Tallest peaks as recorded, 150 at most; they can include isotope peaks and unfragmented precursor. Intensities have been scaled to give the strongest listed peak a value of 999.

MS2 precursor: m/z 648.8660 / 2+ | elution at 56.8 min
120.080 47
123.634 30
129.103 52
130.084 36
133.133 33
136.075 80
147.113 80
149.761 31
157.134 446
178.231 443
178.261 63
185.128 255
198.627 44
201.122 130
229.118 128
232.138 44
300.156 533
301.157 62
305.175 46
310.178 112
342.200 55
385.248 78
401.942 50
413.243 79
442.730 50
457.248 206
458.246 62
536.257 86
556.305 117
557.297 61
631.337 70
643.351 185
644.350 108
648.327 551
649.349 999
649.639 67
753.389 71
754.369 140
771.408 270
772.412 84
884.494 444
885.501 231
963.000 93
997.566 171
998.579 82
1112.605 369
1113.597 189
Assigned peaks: 120.080 imm(F); 129.103 y1-H2O; 130.084 y1-NH3; 136.075 imm(Y); 147.113 y1; 157.134 a2; 185.128 b2; 229.118 LD internal; 300.156 b3; 301.157 b3+i; 310.178 y2; 385.248 a4; 413.243 b4; 457.248 y3; 556.305 y4; 643.351 y5; 644.350 y5+i; 753.389 y6-H2O; 754.369 y6-NH3; 771.408 y6; 772.412 y6+i; 884.494 y7; 885.501 y7+i; 997.566 y8; 1112.605 y9
First choice: ALDILQSVFYK
Confidence in the match: secure, 99%
Other possibilities: none found
Share of listed intensity explained: 57% | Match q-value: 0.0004 | Order taken from the database: A1-L2

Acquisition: Sampled organism(s): Pyropia haitanensis. Freeze-dried thalli lysed in SDT buffer, acetone-precipitated, trypsin-digested, desalted; peptides fractionated and analysed by nano-LC (Easy-nLC 1200, PepMap C18) MS/MS on an Orbitrap Fusion Lumos; label-free quantification. Peptides were generated by digestion with trypsin. For these measurements the instrument was Orbitrap Fusion Lumos and fragmentation was done by HCD.